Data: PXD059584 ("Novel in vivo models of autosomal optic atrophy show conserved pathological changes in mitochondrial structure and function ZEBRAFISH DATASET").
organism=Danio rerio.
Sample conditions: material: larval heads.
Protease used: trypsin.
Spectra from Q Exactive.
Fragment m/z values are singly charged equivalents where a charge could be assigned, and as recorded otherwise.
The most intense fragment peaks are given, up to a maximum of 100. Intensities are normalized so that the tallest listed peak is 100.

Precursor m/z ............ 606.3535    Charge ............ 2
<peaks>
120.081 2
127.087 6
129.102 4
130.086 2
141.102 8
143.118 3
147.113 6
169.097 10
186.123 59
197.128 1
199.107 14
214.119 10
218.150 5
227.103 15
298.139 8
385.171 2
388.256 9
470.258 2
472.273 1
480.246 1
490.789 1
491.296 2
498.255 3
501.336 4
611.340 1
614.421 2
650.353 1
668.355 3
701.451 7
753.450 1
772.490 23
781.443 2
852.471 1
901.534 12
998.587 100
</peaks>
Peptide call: NVPEASLIGLAK
Assignment confidence: 99%
Elemental formula: C54H94N14O17 | Calculated mass: 1210.6921 Da | Mass error: +0.3 ppm | Explained intensity: 87% | Backbone bonds with an ion: 9 of 11 | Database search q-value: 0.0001 | Source protein: Apolipoprotein Bb, tandem duplicate 1 isoform X1 (apobb.1, A0A8M2B7H0) | Location: 1063-1074
Fragment assignments: 147.113 (y(1)+ +K); 218.150 (y(2)+ +A); 388.256 (y(4)+ +GL); 501.336 (y(5)+ +I); 614.421 (y(6)+ +L); 701.451 (y(7)+ +S); 772.490 (y(8)+ +A); 901.534 (y(9)+ +E); 998.587 (y(10)+ +P); 214.119 (b(2)+ +NV); 129.102 (y(1)-H2O+); 130.086 (y(1)-NH3+); 490.789 (y(10)-H2O++); 186.123 (a(2)+); 197.128 (int VP); 199.107 (int PE-CO); 227.103 (int PE); 298.139 (int PEA); 385.171 (int PEAS); 498.255 (int PEASL); 611.340 (int PEASLI)